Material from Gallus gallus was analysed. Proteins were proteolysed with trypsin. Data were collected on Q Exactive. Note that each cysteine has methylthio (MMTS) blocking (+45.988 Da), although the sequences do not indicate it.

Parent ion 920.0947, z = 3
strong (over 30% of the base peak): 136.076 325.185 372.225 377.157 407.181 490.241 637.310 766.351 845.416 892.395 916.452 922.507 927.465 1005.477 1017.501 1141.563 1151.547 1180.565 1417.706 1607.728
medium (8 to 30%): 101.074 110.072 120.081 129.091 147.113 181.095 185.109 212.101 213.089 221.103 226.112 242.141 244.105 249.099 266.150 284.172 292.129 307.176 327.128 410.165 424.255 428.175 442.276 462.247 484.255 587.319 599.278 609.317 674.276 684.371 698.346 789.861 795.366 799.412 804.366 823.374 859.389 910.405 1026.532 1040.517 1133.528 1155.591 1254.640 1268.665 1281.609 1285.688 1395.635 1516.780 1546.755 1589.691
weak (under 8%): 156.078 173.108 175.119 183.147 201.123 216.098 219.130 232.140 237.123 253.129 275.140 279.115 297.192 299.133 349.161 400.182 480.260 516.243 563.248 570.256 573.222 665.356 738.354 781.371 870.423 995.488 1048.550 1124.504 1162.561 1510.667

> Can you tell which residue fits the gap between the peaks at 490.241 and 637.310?
Between the peaks lies a gap of 147.069, matching phenylalanine (F), for which the residue mass is 147.068.

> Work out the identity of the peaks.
{"147.113": "y(1)", "284.172": "y(2)", "484.255": "y(4)", "599.278": "y(5)", "698.346": "y(6)", "845.416": "y(7)", "916.452": "y(8)", "1017.501": "y(9)", "1180.565": "y(10)", "1281.609": "y(11)", "1510.667": "y(13)", "1607.728": "y(14)", "804.366": "y(14) 2+", "249.099": "b(2)", "377.157": "b(3)", "490.241": "b(4)", "637.310": "b(5)", "766.351": "b(6)", "823.374": "b(7)", "910.405": "b(8)", "1151.547": "b(10)", "789.861": "b(14) 2+", "1162.561": "y(10)-H2O", "795.366": "y(14)-H2O 2+", "859.389": "y(15)-H2O 2+", "892.395": "b(8)-H2O", "1005.477": "b(9)-H2O", "1133.528": "b(10)-H2O", "221.103": "a(2)", "349.161": "a(3)", "462.247": "a(4)", "609.317": "a(5)", "738.354": "a(6)", "201.123": "int. SL", "213.089": "int. PD", "216.098": "int. NT", "327.128": "int. PDN", "428.175": "int. PDNT", "110.072": "H immonium", "120.081": "F immonium", "136.076": "Y immonium"}

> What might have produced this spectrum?
(pyro)-QHQIFEGSLQPDNTYTAFVDAEHK (0.99)
Another precursor seems to contribute: NPLVYLDVGADNQPLGR/2 at m/z 920.98, with y(1) 175.119, b(2) 212.101, y(2) 232.140, b(3) 325.185, b(4) 424.255, y(4) 442.276, b(5) 587.319, y(9) 927.465, y(10) 1026.532, y(11) 1141.563, y(12) 1254.640, y(13) 1417.706, y(14) 1516.780